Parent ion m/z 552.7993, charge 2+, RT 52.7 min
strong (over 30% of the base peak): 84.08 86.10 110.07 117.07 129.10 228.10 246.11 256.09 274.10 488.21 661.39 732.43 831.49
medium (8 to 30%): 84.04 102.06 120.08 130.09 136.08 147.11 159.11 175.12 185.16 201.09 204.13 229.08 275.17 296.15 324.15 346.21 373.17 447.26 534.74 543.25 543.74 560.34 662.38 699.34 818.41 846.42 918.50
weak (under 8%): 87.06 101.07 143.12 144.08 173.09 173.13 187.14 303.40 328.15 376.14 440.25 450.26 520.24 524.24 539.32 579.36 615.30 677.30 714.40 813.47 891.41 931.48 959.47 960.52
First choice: (cam)-SEVATLTAAGK (low) / SE(cam)VATLTAAGK (very low)
Same sequence; the site is what is uncertain.
Observed mass: 1103.584 Da
Fragment ions (first sequence):
147.11	y1
204.13	y2
275.17	y3
346.21	y4
447.26	y5
560.34	y6
661.39	y7
732.43	y8
831.49	y9
274.10	b2
373.17	b3
129.10	y1-18
130.09	y1-17
256.09	b2-18
117.07	a1
246.11	a2
173.09	int(AT)
84.04	imm. E-18
84.08	imm. K-17
86.10	imm. L/I
102.06	imm. E

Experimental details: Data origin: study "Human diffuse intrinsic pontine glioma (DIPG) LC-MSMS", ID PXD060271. Sample from Homo sapiens. The protease used was trypsin. Mass spectrometer Q Exactive HF, fragmentation HCD.